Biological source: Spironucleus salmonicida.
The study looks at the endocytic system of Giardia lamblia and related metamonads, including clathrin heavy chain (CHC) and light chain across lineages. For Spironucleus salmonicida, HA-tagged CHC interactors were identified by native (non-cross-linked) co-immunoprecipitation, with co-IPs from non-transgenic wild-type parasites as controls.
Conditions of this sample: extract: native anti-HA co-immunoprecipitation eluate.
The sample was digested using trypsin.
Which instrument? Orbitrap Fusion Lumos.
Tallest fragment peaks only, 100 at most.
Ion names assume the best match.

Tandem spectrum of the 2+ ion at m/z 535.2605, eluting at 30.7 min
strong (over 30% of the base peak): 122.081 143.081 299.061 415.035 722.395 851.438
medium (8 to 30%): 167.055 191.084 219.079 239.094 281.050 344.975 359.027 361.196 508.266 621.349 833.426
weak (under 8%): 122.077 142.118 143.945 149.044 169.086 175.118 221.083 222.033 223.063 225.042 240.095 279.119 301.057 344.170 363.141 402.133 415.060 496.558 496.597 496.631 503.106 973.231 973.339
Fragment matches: 175.118 = y1+, 191.084 = a2+, 219.079 = b2+, 344.170 = y2-NH3+, 361.196 = y2+, 508.266 = y3+, 621.349 = y4+, 722.395 = y5+, 833.426 = y6-H2O+, 851.438 = y6+
Proposed peptide: SMETIFWR, 99%
Elemental formula: C49H72N12O13S; Backbone bonds with an ion: 6 of 7; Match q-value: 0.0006